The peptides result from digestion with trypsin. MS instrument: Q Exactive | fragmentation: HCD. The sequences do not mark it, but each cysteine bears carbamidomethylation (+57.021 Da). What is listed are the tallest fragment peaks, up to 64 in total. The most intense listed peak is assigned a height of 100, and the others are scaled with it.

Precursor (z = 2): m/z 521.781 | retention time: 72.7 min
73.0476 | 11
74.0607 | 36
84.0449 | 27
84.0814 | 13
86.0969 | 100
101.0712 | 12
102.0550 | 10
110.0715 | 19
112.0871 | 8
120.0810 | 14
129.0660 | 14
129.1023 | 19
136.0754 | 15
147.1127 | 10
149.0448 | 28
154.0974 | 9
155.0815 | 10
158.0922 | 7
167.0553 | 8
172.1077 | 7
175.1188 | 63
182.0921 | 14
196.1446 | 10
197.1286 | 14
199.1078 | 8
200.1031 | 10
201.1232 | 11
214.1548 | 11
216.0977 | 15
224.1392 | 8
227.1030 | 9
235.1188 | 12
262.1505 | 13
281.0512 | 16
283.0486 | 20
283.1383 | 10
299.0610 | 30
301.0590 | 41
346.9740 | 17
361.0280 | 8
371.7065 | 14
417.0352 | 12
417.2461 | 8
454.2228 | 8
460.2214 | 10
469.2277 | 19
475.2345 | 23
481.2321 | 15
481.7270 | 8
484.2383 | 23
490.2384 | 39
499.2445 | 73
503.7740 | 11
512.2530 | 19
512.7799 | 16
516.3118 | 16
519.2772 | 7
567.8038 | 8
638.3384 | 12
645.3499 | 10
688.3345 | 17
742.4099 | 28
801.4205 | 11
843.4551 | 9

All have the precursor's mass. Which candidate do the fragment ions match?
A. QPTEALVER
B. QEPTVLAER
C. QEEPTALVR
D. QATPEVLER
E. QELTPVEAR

QATPEVLER, candidate D. b and y ions that find a matching peak: 2 for A, 1 for B, 1 for C, 8 for D and 1 for E.

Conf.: secure, 99%
Peak annotations:
imm. T	74.0607
imm. E-H2O	84.0449
imm. L/I	86.0969
a1	101.0712
imm. E	102.0550
imm. R-NH3	112.0871
y1-NH3	158.0922
a2	172.1077
y1	175.1188
b2-H2O	182.0921
b2	200.1031
b3-H2O	283.1383
y6^2	371.7065
y3	417.2461
parent-H2O^2	512.7799
y4	516.3118
y5	645.3499
y6	742.4099
y7	843.4551